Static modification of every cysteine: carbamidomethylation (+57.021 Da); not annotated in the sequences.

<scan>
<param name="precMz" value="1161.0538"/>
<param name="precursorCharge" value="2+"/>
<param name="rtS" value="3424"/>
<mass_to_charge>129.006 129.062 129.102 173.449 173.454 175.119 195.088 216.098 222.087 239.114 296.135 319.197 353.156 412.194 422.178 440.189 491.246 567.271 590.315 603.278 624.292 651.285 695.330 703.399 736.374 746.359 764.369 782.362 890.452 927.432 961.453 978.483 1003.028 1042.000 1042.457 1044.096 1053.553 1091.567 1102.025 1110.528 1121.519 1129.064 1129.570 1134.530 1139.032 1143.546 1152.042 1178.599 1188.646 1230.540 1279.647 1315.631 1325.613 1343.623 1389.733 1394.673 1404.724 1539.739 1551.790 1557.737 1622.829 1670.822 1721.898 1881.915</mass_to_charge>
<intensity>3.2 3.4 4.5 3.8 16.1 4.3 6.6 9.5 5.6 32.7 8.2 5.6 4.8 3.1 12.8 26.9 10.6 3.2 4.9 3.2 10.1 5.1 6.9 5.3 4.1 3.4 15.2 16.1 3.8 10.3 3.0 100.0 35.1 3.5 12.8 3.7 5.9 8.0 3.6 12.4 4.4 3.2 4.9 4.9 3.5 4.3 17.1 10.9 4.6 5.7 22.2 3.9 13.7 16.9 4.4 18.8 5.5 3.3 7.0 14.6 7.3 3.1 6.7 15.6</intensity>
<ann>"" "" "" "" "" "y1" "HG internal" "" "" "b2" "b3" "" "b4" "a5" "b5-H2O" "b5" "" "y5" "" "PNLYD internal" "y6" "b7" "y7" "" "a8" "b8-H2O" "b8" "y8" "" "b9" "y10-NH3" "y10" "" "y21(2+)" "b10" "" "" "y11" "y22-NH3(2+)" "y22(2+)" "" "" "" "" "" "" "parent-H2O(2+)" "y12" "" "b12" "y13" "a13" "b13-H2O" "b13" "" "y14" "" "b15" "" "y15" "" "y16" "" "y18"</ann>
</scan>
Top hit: THGGSPNLYDTSIPVSAGGMGFR
ID confidence: 0.99
Next best: none in contention
Modifications: none; Elemental formula: C100H153N29O33S; Calculated mass: 2320.0906 Da; Cleavages seen: 17 of 22; Source protein: Formate dehydrogenase, subunit alpha FdhA (fdhA2, A0AA86E0M0); Neutral mass: 2320.093 Da; Residues the ladder does not order: P6-N7, P14-V15, G19-F22
Likely co-fragmented peptide: NTTPSVVAFTDKEEVLVGDTAK [z=2] - b2 216.098, y3 319.197, y5 491.246, y6 590.315, y7 703.399, y11 1188.646, y13 1404.724, y14 1551.790, y15 1622.829, y16 1721.898

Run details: The study covers Sulfurospirillum multivorans and Sulfurospirillum cavolei NBRC 109482. Proteomics of Sulfurospirillum multivorans and Sulfurospirillum cavolei to study fermentative hydrogen production. Cells were grown on pyruvate alone (fermentation) or pyruvate with fumarate as electron acceptor (respiration), and their proteomes were compared to identify the hydrogenase and enzymes involved in fermentation. Cells lysed by bead mill; crude extract run briefly into SDS gel, band excised, reduced, alkylated, trypsin digested, ZipTip desalted; nano-LC C18 90 min gradient, Orbitrap Fusion DDA with HCD. Conditions of this sample: material: cells; extract: crude extract, short SDS gel cleanup. The protein sample was treated with trypsin for digestion. Fragmentation by HCD; spectra measured on Orbitrap Fusion.